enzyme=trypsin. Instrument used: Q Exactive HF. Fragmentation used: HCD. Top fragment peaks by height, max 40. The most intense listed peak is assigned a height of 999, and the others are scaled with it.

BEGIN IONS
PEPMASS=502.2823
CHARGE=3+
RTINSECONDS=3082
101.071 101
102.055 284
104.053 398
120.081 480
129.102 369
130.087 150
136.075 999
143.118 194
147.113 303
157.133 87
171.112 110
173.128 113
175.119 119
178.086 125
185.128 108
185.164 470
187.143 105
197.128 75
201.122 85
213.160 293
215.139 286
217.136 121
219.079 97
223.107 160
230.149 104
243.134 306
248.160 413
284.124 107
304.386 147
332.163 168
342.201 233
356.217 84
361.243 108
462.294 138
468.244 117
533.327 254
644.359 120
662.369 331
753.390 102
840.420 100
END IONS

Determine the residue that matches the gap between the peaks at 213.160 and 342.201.
Spacing 129.041 -> glutamate (E), residue mass 129.043.

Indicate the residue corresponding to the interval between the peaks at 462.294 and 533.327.
Taking the difference yields 71.033, in agreement with alanine (A), residue mass 71.037.

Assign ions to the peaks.
147.113  y1 +K
248.160  y2 +T
361.243  y3 +I
462.294  y4 +T
533.327  y5 +A
662.369  y6 +E
213.160  b2 +VL
342.201  b3 +E
129.102  y1-H2O
130.087  y1-NH3
230.149  y2-H2O
644.359  y6-H2O
185.164  a2
332.163  int LMS
356.217  int LEL
102.055  immonium E
104.053  immonium M

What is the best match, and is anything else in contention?
#1 VLELMSGLEATITK 0.99

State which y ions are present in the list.
y1, y2, y3, y4, y5 and y6.

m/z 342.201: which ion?
That's b3 at m/z 342.201, in other words the first 3 residues (VLE), charge 1+.

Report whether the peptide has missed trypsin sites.
Zero missed sites.